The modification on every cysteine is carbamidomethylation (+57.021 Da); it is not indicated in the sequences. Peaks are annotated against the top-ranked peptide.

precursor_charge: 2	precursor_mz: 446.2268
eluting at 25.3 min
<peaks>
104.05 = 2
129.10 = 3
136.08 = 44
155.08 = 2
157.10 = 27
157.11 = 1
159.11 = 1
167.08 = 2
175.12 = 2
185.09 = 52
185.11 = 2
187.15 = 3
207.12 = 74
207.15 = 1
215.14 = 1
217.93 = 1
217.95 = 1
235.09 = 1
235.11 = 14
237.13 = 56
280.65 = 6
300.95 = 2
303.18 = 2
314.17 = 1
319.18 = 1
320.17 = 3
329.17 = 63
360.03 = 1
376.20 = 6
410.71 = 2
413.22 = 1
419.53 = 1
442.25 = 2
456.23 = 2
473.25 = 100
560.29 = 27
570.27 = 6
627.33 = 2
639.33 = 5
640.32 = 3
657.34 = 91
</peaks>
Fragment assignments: 175.12 y1+; 319.18 y3+; 376.20 y4+; 473.25 y5+; 237.13 y5++; 560.29 y6+; 280.65 y6++; 657.34 y7+; 329.17 y7++; 410.71 y8++; 235.11 b2+; 456.23 y5-NH3+; 639.33 y7-H2O+; 320.17 y7-H2O++; 207.12 a2+; 155.08 int(PG); 157.10 int(PS-CO); 167.08 int(PS-H2O); 185.09 int(PS); 136.08 imm. Y
Assignment: AYPSPGSGR (near certain, 99%)
Monoisotopic mass: 890.4246 Da; Precursor error: +16.2 ppm; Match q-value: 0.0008; Protein match: Carbamoyl phosphate synthase small chain (pyrAA, A0A1D2JX70)

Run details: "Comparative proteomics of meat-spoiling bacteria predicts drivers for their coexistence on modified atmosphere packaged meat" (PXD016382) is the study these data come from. Sample details: material: bacterial cells; medium: meat simulation medium; time: exponential growth phase. Enzymatic digestion was performed using trypsin. The mass spectrometer used was Q Exactive HF-X, with HCD as the fragmentation method.